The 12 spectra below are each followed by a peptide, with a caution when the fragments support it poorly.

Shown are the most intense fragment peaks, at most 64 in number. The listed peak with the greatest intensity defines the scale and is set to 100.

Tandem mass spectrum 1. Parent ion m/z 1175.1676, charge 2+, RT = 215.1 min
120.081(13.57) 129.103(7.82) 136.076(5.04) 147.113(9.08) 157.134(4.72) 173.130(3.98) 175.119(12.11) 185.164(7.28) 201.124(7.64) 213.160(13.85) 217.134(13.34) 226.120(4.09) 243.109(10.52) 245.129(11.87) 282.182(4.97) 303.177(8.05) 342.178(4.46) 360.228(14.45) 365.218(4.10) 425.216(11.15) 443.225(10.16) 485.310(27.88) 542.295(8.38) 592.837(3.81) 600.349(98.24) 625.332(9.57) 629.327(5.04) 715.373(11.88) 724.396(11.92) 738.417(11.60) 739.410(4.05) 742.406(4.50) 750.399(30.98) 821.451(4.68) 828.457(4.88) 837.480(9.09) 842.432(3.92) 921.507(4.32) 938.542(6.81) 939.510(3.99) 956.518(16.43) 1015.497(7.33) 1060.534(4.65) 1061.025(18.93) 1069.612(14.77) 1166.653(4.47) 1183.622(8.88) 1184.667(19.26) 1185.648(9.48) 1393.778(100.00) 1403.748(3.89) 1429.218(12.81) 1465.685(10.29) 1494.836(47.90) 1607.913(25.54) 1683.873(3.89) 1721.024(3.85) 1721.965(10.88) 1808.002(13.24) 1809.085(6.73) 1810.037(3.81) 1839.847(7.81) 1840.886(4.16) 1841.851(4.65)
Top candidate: VTVNQSLLTPLNLQIDPSIQR
Match probability: 0.99
Alternative assignments: -
Modified residues: none | Matched intensity: 45% | Order not shown by the fragments: V1-T2, V3-Q5, T9-L11, P17-I19
Fragment matches: 175.119: y1, 303.177: y2, 600.349: y5, 715.373: y6, 828.457: y7, 956.518: y8, 1069.612: y9, 1183.622: y10, 1494.836: y13, 1607.913: y14, 1721.024: y15, 1808.002: y16, 201.124: b2, 542.295: b5, 629.327: b6, 742.406: b7, 739.410: y13-17^2, 282.182: b3-18, 724.396: b7-18, 837.480: b8-18, 938.542: b9-18, 939.510: b9-17, 173.130: a2, 1166.653: parent-17^2, 243.109: NQ internal, 342.178: VNQ internal, 443.225: TVNQ internal

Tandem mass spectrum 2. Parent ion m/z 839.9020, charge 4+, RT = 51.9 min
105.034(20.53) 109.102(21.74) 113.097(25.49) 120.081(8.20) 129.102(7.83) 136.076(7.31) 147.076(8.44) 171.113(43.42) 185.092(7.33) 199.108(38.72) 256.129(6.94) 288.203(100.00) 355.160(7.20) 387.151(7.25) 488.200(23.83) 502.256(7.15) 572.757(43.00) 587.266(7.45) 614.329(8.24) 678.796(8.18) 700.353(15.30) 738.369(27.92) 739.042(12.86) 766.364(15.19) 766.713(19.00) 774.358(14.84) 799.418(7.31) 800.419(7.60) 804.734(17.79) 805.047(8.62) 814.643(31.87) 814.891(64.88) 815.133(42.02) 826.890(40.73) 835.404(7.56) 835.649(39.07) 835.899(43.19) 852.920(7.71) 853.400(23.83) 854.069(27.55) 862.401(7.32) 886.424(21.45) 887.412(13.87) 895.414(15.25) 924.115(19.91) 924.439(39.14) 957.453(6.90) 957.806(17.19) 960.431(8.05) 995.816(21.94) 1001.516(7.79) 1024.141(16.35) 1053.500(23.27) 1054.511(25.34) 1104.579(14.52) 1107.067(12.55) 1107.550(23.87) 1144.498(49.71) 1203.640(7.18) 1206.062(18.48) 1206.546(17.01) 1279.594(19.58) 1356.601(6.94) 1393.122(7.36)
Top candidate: TPSSDVLVFDYTKHPAKPDPSGEC[Carbamidomethyl]N[Deamidated]PDLRL
Match probability: 0.90
Alternative assignments: -
Modified residues: carbamidomethylation on C24 and deamidation on N25 | Matched intensity: 58% | Order not shown by the fragments: S3-D5, D10-P15, A16-L28, R29-L30
Fragment matches: 288.203: y2, 835.404: y15^2, 1206.062: y21^2, 1279.594: y22^2, 853.400: y22^3, 886.424: y23^3, 924.115: y24^3, 1053.500: y28^3, 814.643: y29^4, 199.108: b2, 488.200: b5, 587.266: b6, 700.353: b7, 799.418: b8, 1144.498: y10-17, 572.757: y10-17^2, 1356.601: y12-17, 678.796: y12-17^2, 826.890: y15-17^2, 355.160: b4-18, 1206.546: b11-18, 835.899: b15-17^2, 171.113: a2, 835.649: parent-17^4, 185.092: PS internal, 387.151: PSSD internal, 120.081: F immonium, 136.076: Y immonium, 814.891: y29^4 M+1

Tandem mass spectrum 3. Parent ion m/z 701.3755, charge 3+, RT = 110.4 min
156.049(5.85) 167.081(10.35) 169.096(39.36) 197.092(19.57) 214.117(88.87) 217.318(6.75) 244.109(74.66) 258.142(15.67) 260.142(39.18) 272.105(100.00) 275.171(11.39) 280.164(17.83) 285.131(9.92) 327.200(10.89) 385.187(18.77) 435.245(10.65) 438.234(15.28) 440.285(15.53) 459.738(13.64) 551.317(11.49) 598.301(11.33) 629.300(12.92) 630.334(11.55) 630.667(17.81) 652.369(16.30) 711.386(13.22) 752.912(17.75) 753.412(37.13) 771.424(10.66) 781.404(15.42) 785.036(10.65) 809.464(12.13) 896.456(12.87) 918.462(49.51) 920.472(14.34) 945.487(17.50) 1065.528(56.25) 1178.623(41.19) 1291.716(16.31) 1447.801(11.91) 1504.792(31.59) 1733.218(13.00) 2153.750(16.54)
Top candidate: [Acetyl]-INQSIGGVILFHETLYQK
Match probability: 0.90
Alternative assignments: -
Modified residues: acetylation on the N-terminus | Matched intensity: 43% | Order not shown by the fragments: I1-S4, G7-V8, Q17-K18
Fragment matches: 275.171: y2, 438.234: y3, 551.317: y4, 652.369: y5, 781.404: y6, 918.462: y7, 459.738: y7^2, 1065.528: y8, 1178.623: y9, 1291.716: y10, 1447.801: y12, 1504.792: y13, 752.912: y13^2, 809.464: y14^2, 258.142: y2-17, 214.117: GGV internal, 327.200: IGGV internal

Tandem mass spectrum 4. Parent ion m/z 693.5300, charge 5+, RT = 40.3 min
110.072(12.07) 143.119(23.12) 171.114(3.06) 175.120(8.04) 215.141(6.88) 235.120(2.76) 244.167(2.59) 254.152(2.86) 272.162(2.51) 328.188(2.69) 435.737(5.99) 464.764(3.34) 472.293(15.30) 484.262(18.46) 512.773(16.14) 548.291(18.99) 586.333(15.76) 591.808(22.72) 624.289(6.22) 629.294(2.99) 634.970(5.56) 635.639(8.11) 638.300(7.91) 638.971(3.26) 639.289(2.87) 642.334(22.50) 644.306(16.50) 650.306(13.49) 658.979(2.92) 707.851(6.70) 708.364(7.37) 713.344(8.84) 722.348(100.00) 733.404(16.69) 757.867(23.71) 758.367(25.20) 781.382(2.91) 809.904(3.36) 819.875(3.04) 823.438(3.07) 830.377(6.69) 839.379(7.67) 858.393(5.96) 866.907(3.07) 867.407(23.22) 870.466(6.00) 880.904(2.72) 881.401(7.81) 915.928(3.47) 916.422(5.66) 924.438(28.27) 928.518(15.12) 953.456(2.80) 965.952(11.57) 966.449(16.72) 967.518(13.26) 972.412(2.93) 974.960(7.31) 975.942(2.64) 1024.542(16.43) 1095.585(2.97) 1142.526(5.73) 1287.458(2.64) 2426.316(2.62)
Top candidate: LTEGLHGFHVHEFGDNTAGC[Carbamidomethyl]TSAGPHFNPLSR selected as M+1
Match probability: 0.80
Alternative assignments: LTEGLHGFHVHEFGDN[Deamidated]TAGC[Carbamidomethyl]TSAGPHFNPLSR (0.10)
The extra dalton could be deamidation or an isotope peak.
Fragment matches (first sequence): 175.120: y1, 472.293: y4, 586.333: y5, 733.404: y6, 870.466: y7, 435.737: y7^2, 967.518: y8, 484.262: y8^2, 1024.542: y9, 512.773: y9^2, 1095.585: y10, 548.291: y10^2, 591.808: y11^2, 642.334: y12^2, 722.348: y13^2, 215.141: b2, 708.364: b7, 781.382: b14^2, 713.344: y13-18^2, 143.119: GL-28 internal, 171.114: GL internal, 235.120: PH internal, 110.072: H immonium

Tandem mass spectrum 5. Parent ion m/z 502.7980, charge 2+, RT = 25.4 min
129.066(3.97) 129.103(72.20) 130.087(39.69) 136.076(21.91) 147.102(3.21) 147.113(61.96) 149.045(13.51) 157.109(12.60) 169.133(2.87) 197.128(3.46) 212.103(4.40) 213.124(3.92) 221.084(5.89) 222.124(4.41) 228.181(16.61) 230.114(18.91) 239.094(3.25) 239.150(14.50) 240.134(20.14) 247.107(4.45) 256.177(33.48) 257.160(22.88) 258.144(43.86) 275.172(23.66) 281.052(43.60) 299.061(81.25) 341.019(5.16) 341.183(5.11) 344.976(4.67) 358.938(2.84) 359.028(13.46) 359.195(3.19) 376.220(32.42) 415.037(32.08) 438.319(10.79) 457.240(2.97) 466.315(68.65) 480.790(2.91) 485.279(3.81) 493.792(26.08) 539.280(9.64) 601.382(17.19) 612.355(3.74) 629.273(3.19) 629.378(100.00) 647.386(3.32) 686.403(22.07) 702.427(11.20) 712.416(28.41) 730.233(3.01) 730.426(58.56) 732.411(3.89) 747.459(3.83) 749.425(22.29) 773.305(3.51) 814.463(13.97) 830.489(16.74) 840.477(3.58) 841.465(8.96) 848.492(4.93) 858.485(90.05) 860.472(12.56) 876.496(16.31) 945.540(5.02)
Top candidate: RVPLYTQK
Match probability: 0.99
Alternative assignments: -
Modified residues: none | Matched intensity: 71% | Order not shown by the fragments: P3-L4
Fragment matches: 147.113: y1, 275.172: y2, 376.220: y3, 539.280: y4, 749.425: y6, 848.492: y7, 256.177: b2, 466.315: b4, 629.378: b5, 730.426: b6, 858.485: b7, 129.103: y1-18, 130.087: y1-17, 257.160: y2-18, 258.144: y2-17, 359.195: y3-17, 239.150: b2-17, 612.355: b5-17, 712.416: b6-18, 840.477: b7-18, 841.465: b7-17, 228.181: a2, 438.319: a4, 601.382: a5, 702.427: a6, 830.489: a7, 493.792: parent-18^2, 169.133: VP-28 internal, 197.128: VP internal, 212.103: TQ-18 internal, 230.114: TQ internal, 136.076: Y immonium

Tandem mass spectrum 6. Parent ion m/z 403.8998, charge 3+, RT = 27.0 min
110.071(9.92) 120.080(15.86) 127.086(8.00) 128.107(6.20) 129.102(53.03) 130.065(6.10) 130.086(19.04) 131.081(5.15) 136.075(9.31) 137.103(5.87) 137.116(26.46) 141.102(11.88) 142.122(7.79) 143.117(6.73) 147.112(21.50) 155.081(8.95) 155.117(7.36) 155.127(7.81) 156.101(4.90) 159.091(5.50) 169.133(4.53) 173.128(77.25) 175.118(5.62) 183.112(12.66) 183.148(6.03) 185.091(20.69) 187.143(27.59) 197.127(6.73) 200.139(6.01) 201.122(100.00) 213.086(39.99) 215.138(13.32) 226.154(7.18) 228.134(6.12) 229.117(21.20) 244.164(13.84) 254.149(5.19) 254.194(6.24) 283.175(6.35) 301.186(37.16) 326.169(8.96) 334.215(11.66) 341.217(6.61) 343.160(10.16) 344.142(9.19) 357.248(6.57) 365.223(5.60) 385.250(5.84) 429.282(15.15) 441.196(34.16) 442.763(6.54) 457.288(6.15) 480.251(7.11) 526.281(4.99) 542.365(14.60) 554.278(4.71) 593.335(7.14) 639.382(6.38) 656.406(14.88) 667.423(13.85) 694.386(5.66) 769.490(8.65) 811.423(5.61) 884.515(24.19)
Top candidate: PDIDLNLKGPK
Match probability: 0.50
Alternative assignments: PDLDLNLKGPK (0.50)
Leucine and isoleucine cannot be told apart here.
Fragment matches (first sequence): 147.112: y1, 244.164: y2, 301.186: y3, 429.282: y4, 542.365: y5, 656.406: y6, 769.490: y7, 385.250: y7^2, 884.515: y8, 442.763: y8^2, 213.086: b2, 326.169: b3, 441.196: b4, 554.278: b5, 129.102: y1-18, 130.086: y1-17, 226.154: y2-18, 283.175: y3-18, 639.382: y6-17, 185.091: a2, 526.281: a5, 341.217: LNL internal, 343.160: DLN internal, 344.142: DID internal

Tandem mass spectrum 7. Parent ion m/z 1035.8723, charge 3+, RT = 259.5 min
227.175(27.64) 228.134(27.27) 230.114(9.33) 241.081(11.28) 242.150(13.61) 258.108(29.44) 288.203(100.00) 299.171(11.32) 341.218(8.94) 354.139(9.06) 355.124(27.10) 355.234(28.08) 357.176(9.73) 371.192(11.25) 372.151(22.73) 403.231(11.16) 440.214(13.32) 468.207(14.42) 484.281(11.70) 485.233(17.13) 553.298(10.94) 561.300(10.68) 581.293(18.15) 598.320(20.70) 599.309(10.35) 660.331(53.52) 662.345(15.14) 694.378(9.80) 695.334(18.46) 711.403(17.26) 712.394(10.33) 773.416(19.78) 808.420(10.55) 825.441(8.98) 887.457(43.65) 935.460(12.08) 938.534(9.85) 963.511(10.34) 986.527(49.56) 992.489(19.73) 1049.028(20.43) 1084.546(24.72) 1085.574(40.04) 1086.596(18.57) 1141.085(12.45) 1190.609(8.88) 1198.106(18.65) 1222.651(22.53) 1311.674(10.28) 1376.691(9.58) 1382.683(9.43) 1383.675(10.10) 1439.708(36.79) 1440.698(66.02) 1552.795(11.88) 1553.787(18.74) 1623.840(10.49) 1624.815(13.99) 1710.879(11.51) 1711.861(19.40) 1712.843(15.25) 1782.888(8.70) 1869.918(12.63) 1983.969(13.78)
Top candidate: IIQENLNLALN[Deamidated]SASAIGC[Carbamidomethyl]HVVNIGAEDLR
Match probability: 0.99
Alternative assignments: -
Modified residues: deamidation on N11 and carbamidomethylation on C18 | Matched intensity: 70% | Order not shown by the fragments: N11-A13, H19-V20, G24-E26, L28-R29
Fragment matches: 288.203: y2, 403.231: y3, 660.331: y6, 773.416: y7, 887.457: y8, 986.527: y9, 1222.651: y11, 1382.683: y12, 1439.708: y13, 1552.795: y14, 1623.840: y15, 1710.879: y16, 1983.969: y19, 992.489: y19^2, 1049.028: y20^2, 1084.546: y21^2, 1141.085: y22^2, 1198.106: y23^2, 1311.674: y25^2, 227.175: b2, 355.234: b3, 484.281: b4, 598.320: b5, 711.403: b6, 825.441: b7, 938.534: b8, 581.293: b5-17, 694.378: b6-17, 808.420: b7-17, 228.134: NL internal, 230.114: ASA internal, 242.150: IQ internal, 258.108: QE internal, 299.171: NLA internal, 341.218: LNL internal, 354.139: QEN-18 internal, 357.176: ENL internal, 371.192: IQE internal, 372.151: QEN internal, 485.233: IQEN internal, 1383.675: y12 M+1, 1553.787: y14 M+1

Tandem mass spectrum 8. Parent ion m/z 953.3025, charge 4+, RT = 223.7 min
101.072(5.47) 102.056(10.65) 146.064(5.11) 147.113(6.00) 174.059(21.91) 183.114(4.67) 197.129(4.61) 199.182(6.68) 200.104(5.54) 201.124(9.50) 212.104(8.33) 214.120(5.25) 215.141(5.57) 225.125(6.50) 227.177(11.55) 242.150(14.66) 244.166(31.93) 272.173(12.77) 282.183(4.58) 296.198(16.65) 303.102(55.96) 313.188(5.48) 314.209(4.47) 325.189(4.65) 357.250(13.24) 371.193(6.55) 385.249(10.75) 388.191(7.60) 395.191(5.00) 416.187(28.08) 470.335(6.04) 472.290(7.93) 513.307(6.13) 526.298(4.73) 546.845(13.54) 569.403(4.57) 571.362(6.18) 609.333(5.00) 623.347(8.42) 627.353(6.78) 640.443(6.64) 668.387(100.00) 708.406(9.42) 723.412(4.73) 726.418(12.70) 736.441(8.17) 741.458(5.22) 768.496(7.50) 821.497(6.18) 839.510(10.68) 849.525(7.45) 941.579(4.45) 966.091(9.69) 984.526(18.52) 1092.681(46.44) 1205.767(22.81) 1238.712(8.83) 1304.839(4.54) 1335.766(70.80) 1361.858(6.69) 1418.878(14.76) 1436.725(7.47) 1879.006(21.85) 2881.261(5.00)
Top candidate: [Carbamyl]-Q[Deamidated]LAIRNDEELNKLLGKVTIAQGGVLPNIQAVLLPK
Match probability: 0.30
Alternative assignments: [Carbamyl]-QLAIRNDEELN[Deamidated]KLLGKVTIAQGGVLPNIQAVLLPK (0.30); [Carbamyl]-QLAIRN[Deamidated]DEELNKLLGKVTIAQGGVLPNIQAVLLPK (0.15); [Carbamyl]-QLAIRNDEELNKLLGKVTIAQGGVLPNIQAVLLPK selected as M+1 (0.10)
Fragment matches (first sequence): 147.113: y1, 244.166: y2, 357.250: y3, 470.335: y4, 569.403: y5, 640.443: y6, 768.496: y7, 1092.681: y10, 546.845: y10^2, 1205.767: y11, 1304.839: y12, 1361.858: y13, 1418.878: y14, 966.091: y19^2, 627.353: b16^3, 609.333: b5-17, 214.120: GGV internal, 296.198: VTI-18 internal, 313.188: IAQ internal, 314.209: VTI internal, 325.189: LPN internal, 385.249: VTIA internal, 101.072: Q immonium, 102.056: E immonium

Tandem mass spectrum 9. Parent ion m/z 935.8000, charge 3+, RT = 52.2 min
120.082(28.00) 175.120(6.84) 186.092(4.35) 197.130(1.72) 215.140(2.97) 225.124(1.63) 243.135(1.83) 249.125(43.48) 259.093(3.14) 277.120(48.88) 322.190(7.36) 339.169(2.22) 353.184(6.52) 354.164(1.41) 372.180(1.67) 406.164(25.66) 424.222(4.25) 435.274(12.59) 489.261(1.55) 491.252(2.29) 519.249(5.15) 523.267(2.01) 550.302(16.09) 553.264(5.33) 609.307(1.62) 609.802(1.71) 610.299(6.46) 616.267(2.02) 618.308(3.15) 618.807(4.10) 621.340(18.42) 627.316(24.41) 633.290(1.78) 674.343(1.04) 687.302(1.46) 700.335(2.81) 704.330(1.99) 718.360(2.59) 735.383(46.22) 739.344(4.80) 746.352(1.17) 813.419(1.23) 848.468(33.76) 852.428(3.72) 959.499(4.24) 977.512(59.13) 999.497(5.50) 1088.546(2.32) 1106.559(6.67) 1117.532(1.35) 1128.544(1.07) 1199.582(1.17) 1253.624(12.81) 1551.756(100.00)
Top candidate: [Acetyl]-EGIDFYTSITRARFEELNADLFR
Match probability: 0.90
Alternative assignments: -
Modified residues: acetylation on the N-terminus | Matched intensity: 72% | Order not shown by the fragments: E1-R13
Fragment matches: 175.120: y1, 322.190: y2, 435.274: y3, 550.302: y4, 621.340: y5, 735.383: y6, 848.468: y7, 977.512: y8, 489.261: y8^2, 1106.559: y9, 1253.624: y10, 627.316: y10^2, 718.360: y6-17, 959.499: y8-18, 1088.546: y9-18, 618.308: y10-18^2, 618.807: y10-17^2, 197.130: IT-18 internal, 215.140: IT internal, 225.124: EL-18 internal, 243.135: EL internal, 249.125: FE-28 internal, 259.093: EE internal, 277.120: FE internal, 372.180: EEL internal, 406.164: FEE internal, 519.249: FEEL internal, 120.082: F immonium

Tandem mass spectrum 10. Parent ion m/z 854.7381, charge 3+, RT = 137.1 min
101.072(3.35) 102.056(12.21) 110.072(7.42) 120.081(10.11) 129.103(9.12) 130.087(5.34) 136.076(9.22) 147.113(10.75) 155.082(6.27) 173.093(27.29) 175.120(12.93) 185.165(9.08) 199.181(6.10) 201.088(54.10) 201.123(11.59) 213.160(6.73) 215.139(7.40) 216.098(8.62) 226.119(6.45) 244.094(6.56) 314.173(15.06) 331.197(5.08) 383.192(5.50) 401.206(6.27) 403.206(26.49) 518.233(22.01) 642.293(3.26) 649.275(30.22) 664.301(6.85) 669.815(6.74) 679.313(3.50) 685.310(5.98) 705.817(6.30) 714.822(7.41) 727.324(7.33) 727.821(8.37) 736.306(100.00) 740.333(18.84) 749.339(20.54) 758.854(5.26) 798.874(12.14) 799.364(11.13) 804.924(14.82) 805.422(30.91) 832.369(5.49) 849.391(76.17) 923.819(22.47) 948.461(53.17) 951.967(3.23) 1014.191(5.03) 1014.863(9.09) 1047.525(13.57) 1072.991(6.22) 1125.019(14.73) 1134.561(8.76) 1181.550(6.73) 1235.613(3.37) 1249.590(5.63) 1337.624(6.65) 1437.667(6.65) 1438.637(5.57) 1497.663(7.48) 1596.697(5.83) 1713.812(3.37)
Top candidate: AELSQMQSHISDTSVVLSMDNNR
Match probability: 0.99
Alternative assignments: -
Modified residues: none | Matched intensity: 71% | Order not shown by the fragments: A1-E2, Q5-I10, S11-D12
Fragment matches: 175.120: y1, 403.206: y3, 518.233: y4, 649.275: y5, 736.306: y6, 849.391: y7, 948.461: y8, 1047.525: y9, 1134.561: y10, 1235.613: y11, 1437.667: y13, 1125.019: y20^2, 201.088: b2, 314.173: b3, 401.206: b4, 664.301: b12^2, 714.822: b13^2, 1713.812: b16, 832.369: y7-17, 1072.991: y19-17^2, 383.192: b4-18, 642.293: b6-18, 705.817: b13-18^2, 1497.663: b14-18, 749.339: b14-18^2, 798.874: b15-18^2, 799.364: b15-17^2, 173.093: a2, 185.165: VL-28 internal, 201.123: LS internal, 213.160: VL internal, 216.098: SQ internal, 101.072: Q immonium, 102.056: E immonium, 110.072: H immonium

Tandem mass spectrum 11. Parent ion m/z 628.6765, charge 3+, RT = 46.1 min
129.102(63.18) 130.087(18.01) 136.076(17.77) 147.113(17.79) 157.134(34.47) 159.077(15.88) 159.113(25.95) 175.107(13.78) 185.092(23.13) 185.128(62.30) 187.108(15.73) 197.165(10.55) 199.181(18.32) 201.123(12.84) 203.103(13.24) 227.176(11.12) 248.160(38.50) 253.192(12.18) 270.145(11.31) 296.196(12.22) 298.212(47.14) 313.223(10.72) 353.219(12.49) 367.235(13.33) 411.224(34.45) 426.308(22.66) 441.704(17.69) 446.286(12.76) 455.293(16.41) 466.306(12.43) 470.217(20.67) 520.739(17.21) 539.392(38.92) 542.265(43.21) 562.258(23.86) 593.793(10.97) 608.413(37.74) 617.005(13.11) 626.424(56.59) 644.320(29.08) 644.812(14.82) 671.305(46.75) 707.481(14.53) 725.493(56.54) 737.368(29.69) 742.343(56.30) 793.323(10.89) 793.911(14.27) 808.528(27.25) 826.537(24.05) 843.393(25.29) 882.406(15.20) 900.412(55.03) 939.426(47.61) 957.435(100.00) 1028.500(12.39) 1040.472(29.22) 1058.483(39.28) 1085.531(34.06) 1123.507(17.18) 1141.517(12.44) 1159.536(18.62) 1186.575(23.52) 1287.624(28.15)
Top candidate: KLALLSVTTGGTAEMYTK
Match probability: 0.99
Alternative assignments: -
Modified residues: none | Matched intensity: 80% | Order not shown by the fragments: K1-A3
Fragment matches: 147.113: y1, 248.160: y2, 411.224: y3, 542.265: y4, 671.305: y5, 742.343: y6, 843.393: y7, 900.412: y8, 957.435: y9, 1058.483: y10, 1159.536: y11, 313.223: b3, 426.308: b4, 539.392: b5, 626.424: b6, 725.493: b7, 826.537: b8, 129.102: y1-18, 130.087: y1-17, 882.406: y8-18, 441.704: y8-18^2, 939.426: y9-18, 470.217: y9-18^2, 1040.472: y10-18, 520.739: y10-18^2, 1141.517: y11-18, 296.196: b3-17, 608.413: b6-18, 707.481: b7-18, 808.528: b8-18, 455.293: b9-18^2, 157.134: LA-28 internal, 159.077: TG internal, 159.113: SV-28 internal, 175.107: TT-28 internal, 185.092: TT-18 internal, 185.128: LA internal, 187.108: SV internal, 199.181: LL-28 internal, 201.123: LS internal, 203.103: TT internal, 227.176: LL internal, 298.212: LAL internal, 136.076: Y immonium

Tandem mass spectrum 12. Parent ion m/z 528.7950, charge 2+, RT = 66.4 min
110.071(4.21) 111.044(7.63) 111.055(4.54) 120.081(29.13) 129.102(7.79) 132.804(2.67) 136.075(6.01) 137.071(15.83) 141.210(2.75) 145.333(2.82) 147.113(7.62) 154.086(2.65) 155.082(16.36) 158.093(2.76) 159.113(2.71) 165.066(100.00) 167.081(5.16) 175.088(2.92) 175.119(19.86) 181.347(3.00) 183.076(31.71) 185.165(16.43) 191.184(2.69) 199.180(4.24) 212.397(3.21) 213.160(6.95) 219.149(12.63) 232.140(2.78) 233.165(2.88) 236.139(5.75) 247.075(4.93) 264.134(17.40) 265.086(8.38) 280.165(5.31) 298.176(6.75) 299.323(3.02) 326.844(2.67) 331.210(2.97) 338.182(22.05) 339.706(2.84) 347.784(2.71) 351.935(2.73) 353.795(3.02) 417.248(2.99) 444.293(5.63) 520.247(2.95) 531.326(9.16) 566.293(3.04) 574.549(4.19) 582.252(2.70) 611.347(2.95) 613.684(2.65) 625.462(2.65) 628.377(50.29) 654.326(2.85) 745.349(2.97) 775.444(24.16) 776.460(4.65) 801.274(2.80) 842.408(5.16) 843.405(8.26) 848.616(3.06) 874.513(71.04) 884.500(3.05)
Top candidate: [Gln->pyro-Glu]-QAVFPSIVGR
Match probability: 0.99
Alternative assignments: -
Modified residues: cyclisation to pyroglutamate on the N-terminus | Matched intensity: 66% | Order not shown by the fragments: Q1-A2
Fragment matches: 175.119: y1, 232.140: y2, 331.210: y3, 444.293: y4, 531.326: y5, 628.377: y6, 775.444: y7, 874.513: y8, 183.076: b2, 158.093: y1-17, 611.347: y6-17, 165.066: b2-18, 264.134: b3-18, 155.082: a2, 185.165: IV-28 internal, 213.160: IV internal, 280.165: PSI-18 internal, 298.176: PSI internal, 120.081: F immonium

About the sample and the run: The sample was obtained from Homo sapiens. Which fragmentation method? HCD.